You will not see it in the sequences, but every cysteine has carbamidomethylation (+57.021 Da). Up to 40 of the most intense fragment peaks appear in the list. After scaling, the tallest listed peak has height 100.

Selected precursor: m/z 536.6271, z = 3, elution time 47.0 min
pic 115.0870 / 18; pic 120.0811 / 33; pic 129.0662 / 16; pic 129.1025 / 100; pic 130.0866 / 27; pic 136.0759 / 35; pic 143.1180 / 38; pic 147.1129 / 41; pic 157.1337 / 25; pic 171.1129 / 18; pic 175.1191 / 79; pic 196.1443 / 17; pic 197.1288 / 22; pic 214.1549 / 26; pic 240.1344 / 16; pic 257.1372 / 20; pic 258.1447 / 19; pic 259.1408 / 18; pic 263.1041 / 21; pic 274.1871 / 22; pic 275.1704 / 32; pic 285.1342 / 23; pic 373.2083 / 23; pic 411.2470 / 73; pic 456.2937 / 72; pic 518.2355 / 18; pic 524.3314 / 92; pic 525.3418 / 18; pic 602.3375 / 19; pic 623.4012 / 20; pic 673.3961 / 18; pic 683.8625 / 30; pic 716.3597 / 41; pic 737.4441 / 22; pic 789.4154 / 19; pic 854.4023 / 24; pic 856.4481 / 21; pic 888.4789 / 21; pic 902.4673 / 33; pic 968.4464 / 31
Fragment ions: 175.1191 (y1 +R); 274.1871 (y2 +V); 411.2470 (y3 +H); 524.3314 (y4 +L); 623.4012 (y5 +V); 737.4441 (y6 +N); 683.8625 (y12++); 854.4023 (b8-NH3); 968.4464 (b9-NH3); 214.1549 (a2)
Candidate peptides:
#1 QIGRETGENVLHVR [firm, 99%]
Modified residues: none
Molecular formula: C67H114N24O22
Explained intensity: 33%
Bond coverage: 7 of 13
Species: Homo sapiens
Observed mass: 1606.859 Da

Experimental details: Material from Homo sapiens was analysed. Experimental condition: material: cell line; strain: OVCAR5. Peptides were generated by digestion with trypsin. Method used for fragmentation: HCD.